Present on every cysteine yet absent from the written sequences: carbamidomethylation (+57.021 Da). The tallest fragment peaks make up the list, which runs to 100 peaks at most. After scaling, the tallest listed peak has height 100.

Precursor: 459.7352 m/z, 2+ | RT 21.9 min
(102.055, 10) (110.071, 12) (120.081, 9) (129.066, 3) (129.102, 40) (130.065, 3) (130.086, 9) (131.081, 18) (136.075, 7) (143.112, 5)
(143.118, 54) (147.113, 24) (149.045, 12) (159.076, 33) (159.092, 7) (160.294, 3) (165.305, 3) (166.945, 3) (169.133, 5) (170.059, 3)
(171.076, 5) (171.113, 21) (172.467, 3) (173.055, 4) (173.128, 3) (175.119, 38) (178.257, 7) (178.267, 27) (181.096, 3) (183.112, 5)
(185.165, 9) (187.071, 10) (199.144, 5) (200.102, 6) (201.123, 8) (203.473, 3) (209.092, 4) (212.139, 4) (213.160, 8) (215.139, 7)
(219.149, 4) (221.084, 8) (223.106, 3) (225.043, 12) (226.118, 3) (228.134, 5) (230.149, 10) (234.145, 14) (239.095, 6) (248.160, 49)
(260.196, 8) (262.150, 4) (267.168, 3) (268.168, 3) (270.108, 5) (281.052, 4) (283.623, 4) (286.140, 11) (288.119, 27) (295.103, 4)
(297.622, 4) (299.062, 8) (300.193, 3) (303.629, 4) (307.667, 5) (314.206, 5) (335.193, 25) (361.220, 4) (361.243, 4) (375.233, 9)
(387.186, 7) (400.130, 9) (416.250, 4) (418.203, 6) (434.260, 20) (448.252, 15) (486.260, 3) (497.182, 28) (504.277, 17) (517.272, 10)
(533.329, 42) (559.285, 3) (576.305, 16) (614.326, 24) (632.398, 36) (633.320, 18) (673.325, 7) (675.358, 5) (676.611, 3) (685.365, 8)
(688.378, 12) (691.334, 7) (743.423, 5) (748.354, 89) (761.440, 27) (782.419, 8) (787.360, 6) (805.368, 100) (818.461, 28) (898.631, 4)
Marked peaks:
175.119  y1 +R
262.150  y2 +S
361.220  y3 +V
448.252  y4 +S
576.305  y5 +Q
691.334  y6 +D
748.354  y7 +G
171.113  b2 +GL
228.134  b3 +G
559.285  y5-NH3
673.325  y6-H2O
143.118  a2
286.140  internal LGD
Top candidate: GLGDQSVSR (near certain)
Mods: none
Molecular formula: C36H63N13O15
Theoretical neutral mass: 917.4567 Da
Mass error: -0.9 ppm
Explained intensity: 22%
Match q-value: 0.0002
Protein: Sorbin and SH3 domain containing 2 (SORBS2, A0A8I5NQ01)
Location: 609-617
Residues the ladder does not order: G1-L2
Further peaks fit a co-eluting peptide: TGEVVVTSK [z=2] - y1 147.113, b2 159.076, y2 234.145, b3 288.119, y3 335.193, b4 387.186, y4 434.260, y5 533.329, y6 632.398, y7 761.440, y8 818.461

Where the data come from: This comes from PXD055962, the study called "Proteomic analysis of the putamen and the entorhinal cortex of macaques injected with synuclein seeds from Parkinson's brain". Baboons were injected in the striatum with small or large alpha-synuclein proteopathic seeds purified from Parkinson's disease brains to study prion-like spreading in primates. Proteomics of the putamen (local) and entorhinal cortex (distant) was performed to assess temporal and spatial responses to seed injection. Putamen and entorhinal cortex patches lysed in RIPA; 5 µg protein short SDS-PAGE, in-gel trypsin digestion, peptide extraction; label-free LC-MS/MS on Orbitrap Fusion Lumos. Sample conditions: organism: Papio (baboon). Enzyme: trypsin. Spectra were acquired by HCD fragmentation; the instrument was Orbitrap Fusion Lumos.